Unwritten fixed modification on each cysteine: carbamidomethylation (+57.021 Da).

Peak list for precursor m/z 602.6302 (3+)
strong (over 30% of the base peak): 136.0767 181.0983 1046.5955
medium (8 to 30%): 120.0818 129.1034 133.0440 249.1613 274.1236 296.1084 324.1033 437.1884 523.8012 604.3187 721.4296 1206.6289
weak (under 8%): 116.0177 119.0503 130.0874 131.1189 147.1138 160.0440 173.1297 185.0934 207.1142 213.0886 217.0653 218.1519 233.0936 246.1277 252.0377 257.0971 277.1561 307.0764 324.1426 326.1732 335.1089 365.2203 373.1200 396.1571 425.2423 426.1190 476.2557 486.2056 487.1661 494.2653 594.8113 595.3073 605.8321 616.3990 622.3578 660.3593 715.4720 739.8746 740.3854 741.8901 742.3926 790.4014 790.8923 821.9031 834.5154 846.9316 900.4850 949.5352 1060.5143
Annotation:
147.11	y1
218.15	y2
365.22	y3
494.27	y4
622.36	y5
721.43	y6
834.52	y7
949.54	y8
1046.60	y9
523.80	y9 2+
1206.63	y10
660.36	y11 2+
741.89	y12 2+
821.90	y13 2+
324.10	b2
487.17	b3
129.10	y1-H2O
130.09	y1-NH3
476.26	y4-H2O
594.81	y10-H2O 2+
595.31	y10-NH3 2+
296.11	a2
185.09	internal-PD-CO
213.09	internal-PD
246.13	internal-IC-CO
249.16	internal-YI-CO
274.12	internal-IC
277.16	internal-YI
326.17	internal-PDI
373.12	internal-CPD
425.24	internal-PDIV
437.19	internal-CYI
486.21	internal-ICPD
120.08	imm(F)
133.04	imm(C(cam))
136.08	imm(Y)
742.39	y12 2+ 13C
Best match: YCYICPDIVKEFAK
How sure: 99%
Competing matches: -
PTMs: only the fixed ones | Elemental formula: C83H124N18O23S2 | Monoisotopic mass: 1804.8528 Da | Share of listed intensity explained: 72% | Bond coverage: 13 of 13

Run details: This one is from Homo sapiens. Recorded for this sample: extract: whole proteome; method: triplex SILAC (light/medium/heavy), basic reversed-phase fractionation, Q Exactive; silac mix: light DMSO, medium lenalidomide 1 uM, heavy lenalidomide 10 uM; fraction: 17. Protein digestion was performed with trypsin. Fragmentation was carried out by HCD.